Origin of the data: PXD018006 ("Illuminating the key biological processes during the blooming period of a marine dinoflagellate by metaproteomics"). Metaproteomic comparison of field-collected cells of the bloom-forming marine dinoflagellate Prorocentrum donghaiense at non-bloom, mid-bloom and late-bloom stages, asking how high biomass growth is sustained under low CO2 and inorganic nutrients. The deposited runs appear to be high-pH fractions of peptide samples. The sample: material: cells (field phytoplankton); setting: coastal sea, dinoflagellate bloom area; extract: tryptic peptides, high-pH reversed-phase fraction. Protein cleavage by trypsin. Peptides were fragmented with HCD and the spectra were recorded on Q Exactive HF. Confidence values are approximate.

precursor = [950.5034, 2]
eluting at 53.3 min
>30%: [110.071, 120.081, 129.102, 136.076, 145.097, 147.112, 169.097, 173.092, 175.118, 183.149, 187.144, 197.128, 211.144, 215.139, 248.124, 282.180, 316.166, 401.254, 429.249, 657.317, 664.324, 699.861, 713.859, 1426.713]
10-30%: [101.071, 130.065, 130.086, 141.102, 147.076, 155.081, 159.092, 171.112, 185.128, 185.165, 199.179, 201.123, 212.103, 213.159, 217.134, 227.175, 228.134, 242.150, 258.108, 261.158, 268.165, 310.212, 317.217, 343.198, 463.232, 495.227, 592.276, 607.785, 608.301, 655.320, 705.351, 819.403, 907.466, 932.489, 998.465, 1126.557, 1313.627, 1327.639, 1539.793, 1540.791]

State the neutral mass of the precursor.
1898.992 Da, calculated as (m/z − 1.00728) × 2.

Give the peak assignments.
mz,ion
110.07,Imm-H
120.08,Imm-F
147.08,y2
183.15,a2
211.14,b2
248.12,y3
282.18,b3
316.17,internal PAF
343.20,y4-18
401.25,a4
429.25,b4
463.23,internal PAFF
592.28,internal PAFFE
655.32,b12-18^2
664.32,b12^2
713.86,b13^2
819.40,b7
932.49,b8
1126.56,b10
1327.64,b12
1426.71,b13
1539.79,b14
1540.79,b14 iso1

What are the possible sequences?
1. LPAFFENLGHSNVILTAG (very high)

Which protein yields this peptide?
ribulose-bisphosphate carboxylase (rbcL, U3NHZ5), residues 420 to 437 (shared; other genes: 27).

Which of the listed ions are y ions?
y2 and y3.